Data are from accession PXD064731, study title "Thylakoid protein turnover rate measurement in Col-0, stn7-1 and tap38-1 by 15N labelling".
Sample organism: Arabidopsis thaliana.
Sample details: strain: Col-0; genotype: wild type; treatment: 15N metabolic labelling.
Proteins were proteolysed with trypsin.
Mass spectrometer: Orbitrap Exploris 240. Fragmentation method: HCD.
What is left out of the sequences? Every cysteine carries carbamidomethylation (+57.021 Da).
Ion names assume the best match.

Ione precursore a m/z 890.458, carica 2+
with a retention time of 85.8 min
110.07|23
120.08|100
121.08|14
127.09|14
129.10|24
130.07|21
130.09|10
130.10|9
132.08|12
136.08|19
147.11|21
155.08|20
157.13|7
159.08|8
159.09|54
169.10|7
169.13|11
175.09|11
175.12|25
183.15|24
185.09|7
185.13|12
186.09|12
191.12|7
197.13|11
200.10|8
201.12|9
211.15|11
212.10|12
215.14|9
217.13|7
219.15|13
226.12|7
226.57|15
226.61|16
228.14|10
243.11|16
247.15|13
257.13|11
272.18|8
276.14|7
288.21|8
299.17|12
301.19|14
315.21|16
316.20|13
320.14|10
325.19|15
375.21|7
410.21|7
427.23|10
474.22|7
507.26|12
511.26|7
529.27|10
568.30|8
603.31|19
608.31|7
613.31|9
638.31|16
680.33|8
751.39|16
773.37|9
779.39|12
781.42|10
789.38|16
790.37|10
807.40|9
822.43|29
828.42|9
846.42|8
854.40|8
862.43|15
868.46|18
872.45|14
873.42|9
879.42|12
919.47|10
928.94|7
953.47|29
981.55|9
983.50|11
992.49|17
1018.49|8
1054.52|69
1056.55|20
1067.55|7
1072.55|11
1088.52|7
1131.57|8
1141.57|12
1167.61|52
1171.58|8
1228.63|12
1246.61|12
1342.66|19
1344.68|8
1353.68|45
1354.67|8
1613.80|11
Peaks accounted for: y1 (175.12), y5 (507.26), y6 (638.31), y7 (751.39), y8 (822.43), y9 (953.47), y10 (1054.52), y11 (1167.61), y12 (1353.68), b2 (185.13), b3 (299.17), b4 (427.23), b5 (613.31), y14-18^2+ (789.38), b4-17 (410.21), a2 (157.13), GFA internal (276.14), imm. F (120.08), imm. W (159.09)
Hits:
1. LANQWLTMALMGGFAR [99%]
Modifications: none | Calculated mass: 1778.8960 Da | Backbone bonds with an ion: 11 of 15 | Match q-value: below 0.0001 | Source protein: ATP synthase epsilon chain, chloroplastic (atpE, P09468) | Location: 53-68 | Observed mass: 1778.901 Da | Stretches of unproven order: L1-A2, G12-A15
Looks chimeric with: VFQQALQGAIGTLNSCLSNELHLR, 3+, precursor 890.47. Ions: b2 (247.15), y2 (288.21), b3 (375.21), y8 (981.55), y11 (1342.66), y14 (1613.80)